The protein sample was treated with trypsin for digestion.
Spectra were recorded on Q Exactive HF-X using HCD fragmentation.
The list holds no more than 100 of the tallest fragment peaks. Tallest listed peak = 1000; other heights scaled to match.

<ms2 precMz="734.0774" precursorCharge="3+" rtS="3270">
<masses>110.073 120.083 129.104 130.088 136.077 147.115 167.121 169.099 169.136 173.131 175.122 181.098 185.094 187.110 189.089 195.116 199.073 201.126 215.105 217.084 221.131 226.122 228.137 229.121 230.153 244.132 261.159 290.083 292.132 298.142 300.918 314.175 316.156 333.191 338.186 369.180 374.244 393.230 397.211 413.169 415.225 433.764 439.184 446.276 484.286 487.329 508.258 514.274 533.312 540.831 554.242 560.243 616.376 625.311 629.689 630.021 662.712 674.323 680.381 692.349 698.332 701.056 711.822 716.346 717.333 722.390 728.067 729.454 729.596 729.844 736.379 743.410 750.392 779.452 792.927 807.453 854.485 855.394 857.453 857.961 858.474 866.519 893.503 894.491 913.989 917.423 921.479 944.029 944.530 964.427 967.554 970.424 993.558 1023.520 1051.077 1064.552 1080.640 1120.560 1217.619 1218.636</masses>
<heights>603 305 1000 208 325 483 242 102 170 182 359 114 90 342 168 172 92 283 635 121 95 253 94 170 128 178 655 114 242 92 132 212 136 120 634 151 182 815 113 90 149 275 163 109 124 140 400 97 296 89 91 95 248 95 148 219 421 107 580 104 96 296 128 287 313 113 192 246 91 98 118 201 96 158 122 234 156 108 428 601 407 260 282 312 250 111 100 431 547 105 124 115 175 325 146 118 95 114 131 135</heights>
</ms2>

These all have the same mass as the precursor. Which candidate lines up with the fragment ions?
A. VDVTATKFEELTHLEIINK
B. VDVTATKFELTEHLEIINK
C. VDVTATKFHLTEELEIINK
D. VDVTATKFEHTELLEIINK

A.

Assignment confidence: firm
Peak assignments: 110.073 is immonium H, 120.083 is immonium F, 129.104 is y1-H2O, 130.088 is y1-NH3, 147.115 is y1, 187.110 is a2, 215.105 is b2, 244.132 is y2-NH3, 261.159 is y2, 298.142 is int DVT-H2O, 314.175 is b3, 316.156 is int DVT, 374.244 is y3, 397.211 is b4-H2O, 415.225 is b4, 433.764 is y7++, 484.286 is y8++, 487.329 is y4, 540.831 is y9++, 616.376 is y5, 629.689 is y16+++, 630.021 is y16+++ iso1, 662.712 is y17+++, 701.056 is y18+++, 728.067 is precursor-H2O+++, 729.454 is y6, 736.379 is b13++, 743.410 is y12++, 792.927 is b14++, 807.453 is y13++, 857.453 is b15++, 857.961 is b15++ iso1, 866.519 is y7, 893.503 is y15++, 913.989 is b16++, 944.029 is y16++, 944.530 is y16++ iso1, 993.558 is y17++, 1051.077 is y18++, 1080.640 is y9, 1120.560 is b10